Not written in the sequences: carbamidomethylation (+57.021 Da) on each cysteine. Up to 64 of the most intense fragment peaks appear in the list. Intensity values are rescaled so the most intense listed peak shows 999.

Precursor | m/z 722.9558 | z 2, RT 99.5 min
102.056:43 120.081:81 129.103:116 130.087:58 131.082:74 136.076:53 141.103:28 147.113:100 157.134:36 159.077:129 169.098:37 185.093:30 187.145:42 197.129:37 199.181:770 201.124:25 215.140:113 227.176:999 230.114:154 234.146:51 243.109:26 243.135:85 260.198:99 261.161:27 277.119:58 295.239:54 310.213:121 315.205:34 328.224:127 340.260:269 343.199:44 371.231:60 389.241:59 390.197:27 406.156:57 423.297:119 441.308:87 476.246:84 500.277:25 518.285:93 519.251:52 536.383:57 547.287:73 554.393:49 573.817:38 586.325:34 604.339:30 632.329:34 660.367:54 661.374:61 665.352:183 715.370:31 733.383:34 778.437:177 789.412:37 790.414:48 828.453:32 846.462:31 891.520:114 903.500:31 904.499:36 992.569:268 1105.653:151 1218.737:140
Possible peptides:
1. ILLLTLLFEELK	0.99
Mods: none
Elemental formula: C71H121N13O18
Monoisotopic mass: 1443.8953 Da
Error: +1.2 ppm
Backbone bonds with an ion: 10 of 11
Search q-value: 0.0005
Protein match: E3 ubiquitin-protein ligase HUWE1 (HUWE1, Q7Z6Z7)
Protein's organism: Homo sapiens
Order taken from the database: none
Interpreted peaks: 102.06 imm. E | 120.08 imm. F | 129.10 y1-H2O | 130.09 y1-NH3 | 147.11 y1 | 187.15 internal LT-CO | 197.13 internal LT-H2O | 199.18 a2 | 215.14 internal LT | 227.18 b2 | 243.14 internal EL | 260.20 y2 | 261.16 internal LF | 277.12 internal FE | 310.21 internal LLT-H2O | 328.22 internal LLT | 340.26 b3 | 371.23 y3-H2O | 389.24 y3 | 441.31 internal LLLT | 500.28 y4-H2O | 518.29 y4 | 536.38 b5-H2O | 554.39 b5 | 665.35 y5 | 778.44 y6 | 891.52 y7 | 992.57 y8 | 1105.65 y9 | 1218.74 y10

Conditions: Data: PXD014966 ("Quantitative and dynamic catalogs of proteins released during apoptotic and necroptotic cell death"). The sample derives from Homo sapiens. The study maps proteins released by human myeloid cells undergoing TNF-induced apoptosis or necroptosis using label-free proteomics in time-course experiments. These runs are total proteomes of cells treated with vehicle, a caspase inhibitor, or TNF plus a SMAC mimetic for 1 to 7 hours. Experimental condition: time: 3 h; method: label-free. Proteins were proteolysed with trypsin. Ion dissociation was performed by HCD.